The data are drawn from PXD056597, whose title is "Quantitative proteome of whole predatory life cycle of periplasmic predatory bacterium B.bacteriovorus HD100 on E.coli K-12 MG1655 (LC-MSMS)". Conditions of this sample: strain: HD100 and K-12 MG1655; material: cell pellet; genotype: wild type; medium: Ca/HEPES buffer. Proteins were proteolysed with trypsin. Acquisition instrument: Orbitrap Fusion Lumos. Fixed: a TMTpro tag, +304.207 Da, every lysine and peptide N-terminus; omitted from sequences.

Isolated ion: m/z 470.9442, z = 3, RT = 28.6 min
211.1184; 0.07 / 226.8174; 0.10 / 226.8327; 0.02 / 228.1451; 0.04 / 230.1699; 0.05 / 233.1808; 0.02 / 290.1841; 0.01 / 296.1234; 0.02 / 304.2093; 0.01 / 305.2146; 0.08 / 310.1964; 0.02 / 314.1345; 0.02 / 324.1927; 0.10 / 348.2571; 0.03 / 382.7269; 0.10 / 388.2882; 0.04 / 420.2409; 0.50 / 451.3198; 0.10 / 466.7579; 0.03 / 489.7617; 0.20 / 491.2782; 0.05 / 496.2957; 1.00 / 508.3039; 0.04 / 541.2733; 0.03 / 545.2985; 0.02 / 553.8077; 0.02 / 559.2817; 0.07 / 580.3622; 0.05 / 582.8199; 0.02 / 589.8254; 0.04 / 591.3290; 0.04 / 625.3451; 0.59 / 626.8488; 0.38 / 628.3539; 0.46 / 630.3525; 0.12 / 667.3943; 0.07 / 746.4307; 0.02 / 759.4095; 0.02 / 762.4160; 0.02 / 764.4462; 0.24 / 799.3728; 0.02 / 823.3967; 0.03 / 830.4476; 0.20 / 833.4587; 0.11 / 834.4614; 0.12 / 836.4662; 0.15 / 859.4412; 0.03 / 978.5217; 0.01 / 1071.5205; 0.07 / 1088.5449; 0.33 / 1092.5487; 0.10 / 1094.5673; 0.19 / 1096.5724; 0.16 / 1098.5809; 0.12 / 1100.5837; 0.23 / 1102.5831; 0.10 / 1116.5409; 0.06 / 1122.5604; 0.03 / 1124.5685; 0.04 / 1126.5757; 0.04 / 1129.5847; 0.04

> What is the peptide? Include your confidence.
1. DARPSEK - 99%

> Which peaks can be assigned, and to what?
296.1234 PSE-H2O internal | 305.2146 tag ion | 314.1345 PSE internal | 324.1927 b3++ | 382.7269 y4++ | 420.2409 b1+ | 451.3198 y1+ | 491.2782 b2+ | 496.2957 y6++ | 580.3622 y2+ | 630.3525 b3-NH3+ | 667.3943 y3+ | 746.4307 y4-H2O+ | 764.4462 y4+

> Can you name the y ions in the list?
y1, y2, y3, y4 and y6.

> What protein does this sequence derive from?
Putative hydrolase (Bd0978, Q6MP85), residues 139 to 145.